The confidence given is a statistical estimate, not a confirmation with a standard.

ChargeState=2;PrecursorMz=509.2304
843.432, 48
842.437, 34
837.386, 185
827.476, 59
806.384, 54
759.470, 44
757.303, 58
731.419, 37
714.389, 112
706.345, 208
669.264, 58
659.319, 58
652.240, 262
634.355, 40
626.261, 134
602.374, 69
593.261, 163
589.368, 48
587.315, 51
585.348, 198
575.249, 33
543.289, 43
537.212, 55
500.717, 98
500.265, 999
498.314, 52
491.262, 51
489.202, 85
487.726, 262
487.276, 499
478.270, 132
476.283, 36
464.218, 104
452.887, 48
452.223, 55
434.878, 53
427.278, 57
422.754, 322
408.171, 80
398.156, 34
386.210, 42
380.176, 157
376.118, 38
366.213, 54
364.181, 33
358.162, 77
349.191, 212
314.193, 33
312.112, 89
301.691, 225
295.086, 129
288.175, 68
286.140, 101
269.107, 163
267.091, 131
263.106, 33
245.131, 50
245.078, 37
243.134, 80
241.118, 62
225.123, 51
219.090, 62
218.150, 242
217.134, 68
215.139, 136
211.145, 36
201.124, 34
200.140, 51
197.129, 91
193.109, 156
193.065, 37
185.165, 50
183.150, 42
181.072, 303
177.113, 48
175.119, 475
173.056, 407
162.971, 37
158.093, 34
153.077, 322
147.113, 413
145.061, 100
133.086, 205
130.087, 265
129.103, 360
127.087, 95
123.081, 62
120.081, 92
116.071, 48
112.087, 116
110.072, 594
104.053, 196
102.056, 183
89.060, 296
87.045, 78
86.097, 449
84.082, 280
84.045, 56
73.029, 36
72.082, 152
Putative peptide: [+43.0058]-HMLEDMAK [probable, 90%]
Theoretical neutral mass: 1016.4419 Da
Precursor error: +4.2 ppm
Intensity explained: 38%
Bond coverage: 7 of 7
Protein match: Bacterioferritin (bfr, A0A0S4KQW1)
Organism: Candidatus Nitrospira
Neutral mass: 1016.446 Da
Order taken from the database: none
Ions assigned:
147.113: y1
218.150: y2
349.191: y3
464.218: y4
593.261: y5
706.345: y6
837.386: y7
181.072: b1
312.112: b2
669.264: b5
129.103: y1-H2O
130.087: y1-NH3
200.140: y2-H2O
201.124: y2-NH3
575.249: y5-H2O
153.077: a1
500.717: precursor-NH3++
358.162: internal LED
376.118: internal EDM
489.202: internal MLED
84.045: imm. E-H2O
84.082: imm. K-NH3
86.097: imm. L/I
102.056: imm. E
104.053: imm. M
110.072: imm. H

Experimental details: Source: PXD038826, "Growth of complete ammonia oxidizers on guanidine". Sample organism: Candidatus Nitrospira inopinata. The proteins had been digested by trypsin. Acquisition: HCD on Q Exactive HF.